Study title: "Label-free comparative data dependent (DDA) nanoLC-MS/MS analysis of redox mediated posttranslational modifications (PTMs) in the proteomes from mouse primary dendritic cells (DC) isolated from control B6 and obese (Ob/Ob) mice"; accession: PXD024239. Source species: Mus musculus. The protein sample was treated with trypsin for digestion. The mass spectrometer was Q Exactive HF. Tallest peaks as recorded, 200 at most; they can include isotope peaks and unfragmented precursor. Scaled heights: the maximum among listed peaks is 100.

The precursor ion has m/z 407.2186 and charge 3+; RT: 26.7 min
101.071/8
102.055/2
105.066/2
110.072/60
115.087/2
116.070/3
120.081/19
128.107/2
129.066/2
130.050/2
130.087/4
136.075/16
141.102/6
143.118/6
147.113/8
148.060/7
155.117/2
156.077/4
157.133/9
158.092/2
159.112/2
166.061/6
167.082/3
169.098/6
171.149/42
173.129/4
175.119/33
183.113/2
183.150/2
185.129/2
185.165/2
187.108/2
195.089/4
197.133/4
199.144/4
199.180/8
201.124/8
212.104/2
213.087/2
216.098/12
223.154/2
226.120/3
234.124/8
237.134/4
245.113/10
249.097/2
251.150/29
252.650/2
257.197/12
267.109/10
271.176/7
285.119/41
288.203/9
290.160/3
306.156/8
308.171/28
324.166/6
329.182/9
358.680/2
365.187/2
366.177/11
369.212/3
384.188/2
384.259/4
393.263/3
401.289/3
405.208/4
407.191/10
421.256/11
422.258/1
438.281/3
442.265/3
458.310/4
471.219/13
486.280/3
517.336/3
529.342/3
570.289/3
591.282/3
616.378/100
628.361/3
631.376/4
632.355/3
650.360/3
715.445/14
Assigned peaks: 148.06: y1, 285.12: y2, 384.19: y3, 471.22: y4, 570.29: y5, 251.15: b2, 308.17: b3, 421.26: b4, 650.36: b6, 130.05: y1-H2O, 267.11: y2-H2O, 366.18: y3-H2O, 290.16: b3-H2O, 632.36: b6-H2O, 223.15: a2, 393.26: a4, 306.16: int. SVH-H2O, 324.17: int. SVH, 329.18: int. QTV, 442.27: int. LQTV, 101.07: Q immonium, 102.06: E immonium, 110.07: H immonium, 422.26: b4 M+1
ID: LHGLQTVSVHE [0.99]
Mods: none; Formula: C53H86N16O17; Calculated mass: 1218.6357 Da; Matched intensity: 37%; Species: Mus musculus; Precursor neutral mass: 1218.634 Da